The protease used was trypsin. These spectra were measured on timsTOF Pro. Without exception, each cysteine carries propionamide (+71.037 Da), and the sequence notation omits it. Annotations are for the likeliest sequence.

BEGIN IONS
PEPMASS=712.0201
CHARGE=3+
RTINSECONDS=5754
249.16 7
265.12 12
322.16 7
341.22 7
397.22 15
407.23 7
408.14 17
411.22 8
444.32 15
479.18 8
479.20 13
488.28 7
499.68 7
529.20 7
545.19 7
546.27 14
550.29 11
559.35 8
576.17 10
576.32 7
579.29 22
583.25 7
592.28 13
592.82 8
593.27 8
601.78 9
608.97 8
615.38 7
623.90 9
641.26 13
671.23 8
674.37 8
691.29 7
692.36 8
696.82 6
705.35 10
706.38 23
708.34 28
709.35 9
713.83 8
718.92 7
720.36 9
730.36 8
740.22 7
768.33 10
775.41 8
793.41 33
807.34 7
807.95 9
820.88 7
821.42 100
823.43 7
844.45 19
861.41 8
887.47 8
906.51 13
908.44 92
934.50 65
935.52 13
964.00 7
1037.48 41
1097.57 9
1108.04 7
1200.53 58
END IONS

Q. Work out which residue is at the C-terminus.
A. Residue: lysine (K).

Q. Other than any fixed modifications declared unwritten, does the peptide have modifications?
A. Yes, the peptide bears oxidation on M12.

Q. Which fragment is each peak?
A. 444.32 y(4), 559.35 y(5) +D, 706.38 y(6) +M(+15.99), 793.41 y(7) +S, 908.44 y(8) +D, 1037.48 y(9) +E, 1200.53 y(10) +Y, 579.29 b(4), 708.34 b(5) +E, 821.42 b(6) +L, 411.22 b(6)²⁺, 934.50 b(7) +I, 1097.57 b(8) +Y, 775.41 y(7)-H2O, 844.45 y(8)-CH4SO, 705.35 y(12)-NH3²⁺, 906.51 a(7), 408.14 internal YED, 592.28 internal YWEL

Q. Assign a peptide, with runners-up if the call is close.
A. TKYWELIYEDSM(+15.99)DLIAK
Chance of being right: 99%

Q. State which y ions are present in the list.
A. y4, y5, y6, y7, y8, y9 and y10.